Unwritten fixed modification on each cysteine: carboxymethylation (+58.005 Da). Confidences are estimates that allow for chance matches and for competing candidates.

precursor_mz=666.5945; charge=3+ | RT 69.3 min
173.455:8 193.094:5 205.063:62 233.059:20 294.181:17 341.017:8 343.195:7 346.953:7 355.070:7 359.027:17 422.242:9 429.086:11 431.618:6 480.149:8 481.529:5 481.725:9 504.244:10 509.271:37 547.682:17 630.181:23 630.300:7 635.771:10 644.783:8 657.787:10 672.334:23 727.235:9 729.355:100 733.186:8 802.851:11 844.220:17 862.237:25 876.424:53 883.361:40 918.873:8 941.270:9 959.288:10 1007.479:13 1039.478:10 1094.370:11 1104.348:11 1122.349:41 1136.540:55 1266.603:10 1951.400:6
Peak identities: y_7 (729.355), a_2 (205.063), y_10 (1136.540), y_8 (876.424), b_9 (1122.349), y_15++ (883.361), y_5 (509.271), b_7 (862.237), y_6 (672.334), b_2 (233.059), b_7-H2O (844.220), y_2 (294.181), b_9-H2O (1104.348), y_14++ (802.851), b_8 (959.288), y_9 (1039.478), y_4 (422.242), b_8-H2O (941.270), b_8++ (480.149), y_16++ (918.873), b_6 (733.186), b_7++ (431.618)
Candidates:
1. CACSN[+0.9840]HEPYFGYSGAFK (confidence 0.95)
PTMs: deamidation on N5; Elemental formula: C88H116N20O30S2; Monoisotopic mass: 1996.7608 Da; Mass error: +0.5 ppm; Matched intensity: 73%; Bond coverage: 12 of 16; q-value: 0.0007; Protein match: Serotransferrin (TF, Q29443); Location: 200-216; Measured neutral mass: 1996.762 Da; Order not fixed by the main ion series: S4-H6, G14-A15, F16-K17

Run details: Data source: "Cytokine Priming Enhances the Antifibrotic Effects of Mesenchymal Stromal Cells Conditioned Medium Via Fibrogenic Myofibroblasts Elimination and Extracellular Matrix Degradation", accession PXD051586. Material from Homo sapiens was analysed. The sample: strain: adipose-derived mesenchymal stromal cells; material: conditioned medium; treatment: none (resting); extract: proteins retained on 3 kDa filter. Enzymatic digestion was performed using trypsin. Recorded on Orbitrap Fusion.